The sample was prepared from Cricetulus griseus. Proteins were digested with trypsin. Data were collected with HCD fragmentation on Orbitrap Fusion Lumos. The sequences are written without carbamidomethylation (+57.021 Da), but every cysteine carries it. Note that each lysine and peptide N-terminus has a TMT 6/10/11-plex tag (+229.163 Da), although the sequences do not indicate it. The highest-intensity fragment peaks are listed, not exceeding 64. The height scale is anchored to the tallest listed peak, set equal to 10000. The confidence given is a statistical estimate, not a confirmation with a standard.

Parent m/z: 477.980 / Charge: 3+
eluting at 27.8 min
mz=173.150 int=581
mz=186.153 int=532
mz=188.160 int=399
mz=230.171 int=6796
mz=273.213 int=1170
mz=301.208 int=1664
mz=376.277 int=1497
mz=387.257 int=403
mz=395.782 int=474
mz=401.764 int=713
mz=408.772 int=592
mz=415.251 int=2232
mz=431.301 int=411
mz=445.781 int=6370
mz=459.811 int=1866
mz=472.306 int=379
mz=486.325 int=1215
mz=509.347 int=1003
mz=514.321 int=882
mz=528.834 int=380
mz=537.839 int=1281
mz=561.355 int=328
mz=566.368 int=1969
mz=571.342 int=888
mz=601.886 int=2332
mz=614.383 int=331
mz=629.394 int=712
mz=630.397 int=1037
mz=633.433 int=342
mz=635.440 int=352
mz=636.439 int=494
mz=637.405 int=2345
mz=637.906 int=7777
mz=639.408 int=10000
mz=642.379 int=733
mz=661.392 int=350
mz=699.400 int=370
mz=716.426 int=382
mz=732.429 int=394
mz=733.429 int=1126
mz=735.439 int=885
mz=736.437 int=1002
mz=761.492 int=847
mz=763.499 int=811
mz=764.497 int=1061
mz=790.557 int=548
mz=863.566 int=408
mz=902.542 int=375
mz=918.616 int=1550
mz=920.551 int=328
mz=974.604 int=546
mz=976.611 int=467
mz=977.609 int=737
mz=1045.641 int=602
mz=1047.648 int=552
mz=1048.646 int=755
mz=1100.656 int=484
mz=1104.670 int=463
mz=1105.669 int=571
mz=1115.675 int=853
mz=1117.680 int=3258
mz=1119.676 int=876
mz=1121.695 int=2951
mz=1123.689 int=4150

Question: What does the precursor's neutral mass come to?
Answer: Taking the proton mass 1.00728 off the m/z and then multiplying by 3 gives 1430.918 Da.

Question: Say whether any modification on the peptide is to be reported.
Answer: No.

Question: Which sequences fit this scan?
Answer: {"ANVGAGKK": "99%"}

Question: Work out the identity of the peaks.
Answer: 230.17 cleaved tag | 415.25 b2 | 566.37 y7^2 | 459.81 y5^2 | 301.21 b1 | 918.62 y5 | 376.28 y1 | 486.33 a3 | 273.21 a1 | 509.35 y6^2 | 571.34 b4 | 514.32 b3 | 642.38 b5 | 790.56 y3 | 395.78 y3^2 | 431.30 y4^2 | 387.26 a2 | 528.83 b7^2 | 472.31 p-NH3^3 | 699.40 b6 | 614.38 a5